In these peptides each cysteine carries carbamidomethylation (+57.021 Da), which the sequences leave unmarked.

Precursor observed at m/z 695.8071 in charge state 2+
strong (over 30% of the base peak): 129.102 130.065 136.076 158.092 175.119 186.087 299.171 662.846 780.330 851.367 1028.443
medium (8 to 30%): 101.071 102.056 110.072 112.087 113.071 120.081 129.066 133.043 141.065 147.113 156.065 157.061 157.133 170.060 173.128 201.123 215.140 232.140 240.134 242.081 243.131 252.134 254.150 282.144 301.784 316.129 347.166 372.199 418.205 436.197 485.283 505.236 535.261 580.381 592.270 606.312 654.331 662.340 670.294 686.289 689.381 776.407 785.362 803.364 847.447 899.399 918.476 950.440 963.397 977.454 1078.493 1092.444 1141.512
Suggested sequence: NALENYAYNM[Dioxidation]R
How sure: fairly high, 85%
Competing matches: none close
Modifications: dioxidation on M10 | Calculated mass: 1389.5983 Da | Explained intensity: 30% | Bonds covered: 5 of 10 | Stretches of unproven order: N1-A2, N5-Y6, A7-M10
Assignments:
  102.056 imm. E
  112.087 imm. R-NH3
  136.076 imm. Y
  158.092 a2
  175.119 y1
  186.087 b2
  282.144 b3-NH3
  299.171 b3
  686.289 y5
  963.397 y7
  1092.444 y8

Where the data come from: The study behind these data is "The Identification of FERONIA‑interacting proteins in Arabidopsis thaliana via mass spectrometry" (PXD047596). Origin (species): Arabidopsis thaliana. Protein digestion was performed with trypsin. For these measurements the instrument was Q Exactive HF-X and fragmentation was done by HCD.